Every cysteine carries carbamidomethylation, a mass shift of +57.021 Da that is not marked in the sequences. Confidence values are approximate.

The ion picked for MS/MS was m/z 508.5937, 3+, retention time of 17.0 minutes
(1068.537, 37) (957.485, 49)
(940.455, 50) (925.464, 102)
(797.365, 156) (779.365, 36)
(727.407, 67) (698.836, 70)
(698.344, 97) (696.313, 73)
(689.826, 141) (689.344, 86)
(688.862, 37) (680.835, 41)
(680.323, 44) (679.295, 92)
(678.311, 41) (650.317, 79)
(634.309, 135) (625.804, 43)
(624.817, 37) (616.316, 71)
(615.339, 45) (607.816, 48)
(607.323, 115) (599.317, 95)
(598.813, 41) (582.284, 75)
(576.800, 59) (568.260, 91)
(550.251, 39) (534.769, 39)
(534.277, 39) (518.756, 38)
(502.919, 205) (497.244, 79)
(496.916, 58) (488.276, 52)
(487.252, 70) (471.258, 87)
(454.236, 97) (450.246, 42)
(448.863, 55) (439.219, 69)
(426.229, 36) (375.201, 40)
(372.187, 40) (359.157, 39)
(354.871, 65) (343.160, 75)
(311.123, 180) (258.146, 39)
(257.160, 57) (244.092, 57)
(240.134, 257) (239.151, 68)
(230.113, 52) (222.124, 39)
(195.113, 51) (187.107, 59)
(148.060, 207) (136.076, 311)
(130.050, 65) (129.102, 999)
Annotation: y1 +E at 148.060 | y2 +Y at 311.123 | y3 +K at 439.219 | y4 +E at 568.260 | y5 +Q at 696.313 | y6 +T at 797.365 | y7 +K at 925.464 | y9++ +VQ at 576.800 | y10++ +D at 634.309 | y11++ +Q at 698.344 | b2 +KQ at 257.160 | b3 +D at 372.187 | b4 +V at 471.258 | b5 +Q at 599.317 | b6 +K at 727.407 | b10++ at 607.323 | b11++ +Y at 688.862 | y1-H2O at 130.050 | y4-H2O at 550.251 | y5-H2O at 678.311 | y5-NH3 at 679.295 | y6-H2O at 779.365 | y8-NH3++ at 518.756 | y10-NH3++ at 625.804 | y11-H2O++ at 689.344 | y11-NH3++ at 689.826 | b2-H2O at 239.151 | b2-NH3 at 240.134 | b4-NH3 at 454.236 | b5-NH3 at 582.284 | b9-NH3 at 1068.537 | b9-H2O++ at 534.277 | b9-NH3++ at 534.769 | b10-NH3++ at 598.813 | precursor-NH3+++ at 502.919 | TQ internal at 230.113 | QD internal at 244.092 | EK internal at 258.146 | QDV internal at 343.160 | TQE internal at 359.157 | KTQE internal at 487.252 | immonium Y at 136.076
Leading candidate: KQDVQKTQEKYE
Confidence: 0.99
Modifications: none
Molecular formula: C65H106N18O24
Matched intensity: 64%
Cleavages seen: 11 of 11
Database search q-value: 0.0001
Protein: Protein kinase C and casein kinase substrate in neurons protein 1 (PACSIN1, Q9BY11)
Position in protein: 199-210
Observed mass: 1522.759 Da
Order not fixed by the main ion series: none

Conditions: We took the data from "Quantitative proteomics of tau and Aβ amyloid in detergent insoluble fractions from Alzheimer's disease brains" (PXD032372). The sample is from Homo sapiens. Digestion of the proteins employed Lys-N. How were the spectra acquired? On Orbitrap Eclipse, using HCD.